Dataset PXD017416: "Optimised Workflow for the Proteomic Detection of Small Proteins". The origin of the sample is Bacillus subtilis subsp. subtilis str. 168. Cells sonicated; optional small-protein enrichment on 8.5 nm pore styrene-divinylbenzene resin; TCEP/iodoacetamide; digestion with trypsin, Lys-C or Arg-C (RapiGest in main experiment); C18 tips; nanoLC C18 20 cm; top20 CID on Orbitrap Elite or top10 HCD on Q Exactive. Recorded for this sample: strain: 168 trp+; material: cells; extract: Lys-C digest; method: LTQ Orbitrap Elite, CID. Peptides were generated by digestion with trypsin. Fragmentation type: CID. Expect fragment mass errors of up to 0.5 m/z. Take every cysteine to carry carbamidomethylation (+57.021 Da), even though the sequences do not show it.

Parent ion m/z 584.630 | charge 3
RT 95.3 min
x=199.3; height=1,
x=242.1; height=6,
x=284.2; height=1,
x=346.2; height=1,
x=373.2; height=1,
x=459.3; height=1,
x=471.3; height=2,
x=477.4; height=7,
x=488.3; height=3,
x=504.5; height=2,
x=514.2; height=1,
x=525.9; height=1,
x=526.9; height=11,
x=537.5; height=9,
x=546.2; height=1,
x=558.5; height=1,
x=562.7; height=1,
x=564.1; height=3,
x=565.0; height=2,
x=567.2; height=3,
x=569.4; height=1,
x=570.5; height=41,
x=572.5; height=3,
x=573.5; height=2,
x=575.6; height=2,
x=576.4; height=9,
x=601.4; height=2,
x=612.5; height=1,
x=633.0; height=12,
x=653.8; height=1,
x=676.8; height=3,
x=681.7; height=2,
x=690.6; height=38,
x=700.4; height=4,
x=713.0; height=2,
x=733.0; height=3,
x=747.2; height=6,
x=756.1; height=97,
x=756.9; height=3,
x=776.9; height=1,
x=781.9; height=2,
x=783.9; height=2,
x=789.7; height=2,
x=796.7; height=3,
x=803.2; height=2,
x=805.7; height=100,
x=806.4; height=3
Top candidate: [+43.0058]-VVMDLVVNHTSTEHK
Chance of being right: 0.80
Competing matches: another sequence or form (confidence 0.20)
Ions assigned: y8^2 at 477.4, y9^2 at 526.9, y11^2 at 633.0, y12^2 at 690.6, y13^2 at 756.1, y13^3 at 504.5, y14^2 at 805.7, y14^3 at 537.5, b2 at 242.1, b4 at 488.3, b6 at 700.4, y10^2 or b10^2 at 576.4